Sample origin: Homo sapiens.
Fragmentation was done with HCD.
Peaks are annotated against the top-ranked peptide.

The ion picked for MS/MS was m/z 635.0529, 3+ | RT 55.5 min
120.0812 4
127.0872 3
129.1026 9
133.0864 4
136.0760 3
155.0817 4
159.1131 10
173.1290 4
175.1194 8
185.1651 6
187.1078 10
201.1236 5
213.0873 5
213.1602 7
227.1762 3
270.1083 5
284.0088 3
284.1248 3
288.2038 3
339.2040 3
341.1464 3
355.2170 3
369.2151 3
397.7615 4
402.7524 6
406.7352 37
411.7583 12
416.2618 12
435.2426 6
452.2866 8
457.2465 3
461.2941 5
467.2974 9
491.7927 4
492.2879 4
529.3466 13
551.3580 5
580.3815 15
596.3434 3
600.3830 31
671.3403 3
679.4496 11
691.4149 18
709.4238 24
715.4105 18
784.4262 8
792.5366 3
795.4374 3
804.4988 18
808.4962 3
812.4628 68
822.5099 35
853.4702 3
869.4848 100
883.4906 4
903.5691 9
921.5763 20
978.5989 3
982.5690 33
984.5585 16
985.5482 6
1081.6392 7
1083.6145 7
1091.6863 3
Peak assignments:
ion	m/z
y1	175.1194
y2	288.2038
y3	416.2618
y4	529.3466
y5	600.3830
y6	715.4105
y7	812.4628
y7^2+	406.7352
y8	869.4848
y8^2+	435.2426
y9	982.5690
y9^2+	491.7927
y10	1081.6392
b6	596.3434
b7	709.4238
b7^2+	355.2170
b8	822.5099
b8^2+	411.7583
b9	921.5763
b9^2+	461.2941
b11	1091.6863
y7-NH3	795.4374
b7-H2O	691.4149
b8-H2O	804.4988
b8-H2O^2+	402.7524
b9-H2O	903.5691
b9-H2O^2+	452.2866
internal GP-CO	127.0872
internal GP	155.0817
internal LV-CO	185.1651
internal PD	213.0873
internal LV	213.1602
internal LL	227.1762
internal GPD	270.1083
internal PDA	284.1248
internal GPAL	339.2040
internal GPDA	341.1464
Top hit: Q(+0.98)LKGPALLVLGPDAIQLR
How sure: 0.99
PTMs: deamidation on Q1; Molecular formula: C87H151N23O24; Calculated mass: 1902.1302 Da; Precursor error: +3.5 ppm; Matched intensity: 77%; Bond coverage: 12 of 17; From protein: Docking protein 3 (DOK3, Q7L591); Species: Homo sapiens; Order taken from the database: Q1-A6